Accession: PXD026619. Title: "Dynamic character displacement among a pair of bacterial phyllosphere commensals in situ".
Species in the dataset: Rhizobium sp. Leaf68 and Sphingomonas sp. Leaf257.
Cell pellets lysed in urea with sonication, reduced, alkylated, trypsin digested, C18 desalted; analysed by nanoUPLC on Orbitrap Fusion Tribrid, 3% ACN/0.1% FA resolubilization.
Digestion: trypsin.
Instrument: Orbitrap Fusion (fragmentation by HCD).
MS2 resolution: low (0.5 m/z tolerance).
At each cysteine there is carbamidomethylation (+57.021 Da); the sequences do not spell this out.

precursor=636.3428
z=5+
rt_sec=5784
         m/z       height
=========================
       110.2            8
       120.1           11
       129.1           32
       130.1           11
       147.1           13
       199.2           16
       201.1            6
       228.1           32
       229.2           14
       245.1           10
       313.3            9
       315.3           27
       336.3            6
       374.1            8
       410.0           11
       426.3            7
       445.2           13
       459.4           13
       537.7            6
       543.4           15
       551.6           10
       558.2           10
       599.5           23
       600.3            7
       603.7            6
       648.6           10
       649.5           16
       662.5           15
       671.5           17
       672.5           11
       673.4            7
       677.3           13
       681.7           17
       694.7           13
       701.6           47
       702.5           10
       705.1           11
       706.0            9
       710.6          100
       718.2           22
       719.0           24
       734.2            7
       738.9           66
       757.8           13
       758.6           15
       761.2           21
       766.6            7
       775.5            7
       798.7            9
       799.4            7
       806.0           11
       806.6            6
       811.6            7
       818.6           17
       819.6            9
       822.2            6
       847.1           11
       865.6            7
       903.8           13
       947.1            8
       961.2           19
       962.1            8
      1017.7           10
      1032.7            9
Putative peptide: GGLIDEEALKAGLDSGHIGGAALDVFKVEPAK [99%]
Elemental formula: C141H229N37O46
Calculated monoisotopic mass: 3176.6717 Da
Error: +1.8 ppm
Bond coverage: 13 of 31
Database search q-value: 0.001
Residues whose order the peaks leave open: G1-L3, I4-E7, L9-A11, G12-G16, H17-I18, G19-L23, V28-E29, P30-A31
Assigned peaks:
| m/z | ion |
|---|---|
| 147.1 | y1 |
| 315.3 | y3 |
| 543.4 | y5 |
| 671.5 | y6 |
| 336.3 | y6 2+ |
| 818.6 | y7 |
| 410.0 | y7 2+ |
| 459.4 | y8 2+ |
| 1032.7 | y9 |
| 701.6 | y14 2+ |
| 551.6 | y16 3+ |
| 694.7 | y21 3+ |
| 798.7 | y24 3+ |
| 822.2 | y25 3+ |
| 228.1 | b3 |
| 129.1 | y1-H2O |
| 426.3 | y4-H2O |
| 313.3 | a4 |
| 110.2 | Imm-H |
| 120.1 | Imm-F |
| 819.6 | y7 isotope |